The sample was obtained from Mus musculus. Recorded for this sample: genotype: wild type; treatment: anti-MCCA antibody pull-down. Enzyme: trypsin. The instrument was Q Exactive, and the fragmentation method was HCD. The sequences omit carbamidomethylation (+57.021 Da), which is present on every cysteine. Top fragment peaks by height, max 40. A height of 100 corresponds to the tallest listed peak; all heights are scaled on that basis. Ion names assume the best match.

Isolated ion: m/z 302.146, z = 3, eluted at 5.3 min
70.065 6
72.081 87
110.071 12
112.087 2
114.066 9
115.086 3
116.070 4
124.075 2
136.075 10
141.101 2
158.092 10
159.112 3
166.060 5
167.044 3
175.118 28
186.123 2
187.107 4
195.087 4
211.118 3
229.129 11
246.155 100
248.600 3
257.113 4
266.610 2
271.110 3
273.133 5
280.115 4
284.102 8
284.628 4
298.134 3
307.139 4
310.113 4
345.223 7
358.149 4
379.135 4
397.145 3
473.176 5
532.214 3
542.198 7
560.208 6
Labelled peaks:
  175.118 y1
  246.155 y2
  345.223 y3
  358.149 b3
  473.176 b4
  560.208 b5
  158.092 y1-17
  229.129 y2-17
  542.198 b5-18
  273.133 a2
  532.214 a5
  159.112 int. SV-28
  187.107 int. SV
  195.087 int. HG
  310.113 int. HGD
  397.145 int. HGDS
  72.081 imm(V)
  110.071 imm(H)
  112.087 imm(R-17)
  136.075 imm(Y)
Top hit: YHGDSVAR 0.98
Modified residues: none
Monoisotopic mass: 903.4199 Da
Matched intensity: 80%
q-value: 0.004
Source protein: Methylcrotonoyl-CoA carboxylase beta chain, mitochondrial (Mccc2, Q3ULD5)
Residues: 23-30
Organism: Mus musculus
Cleavage: one end was not made by the enzyme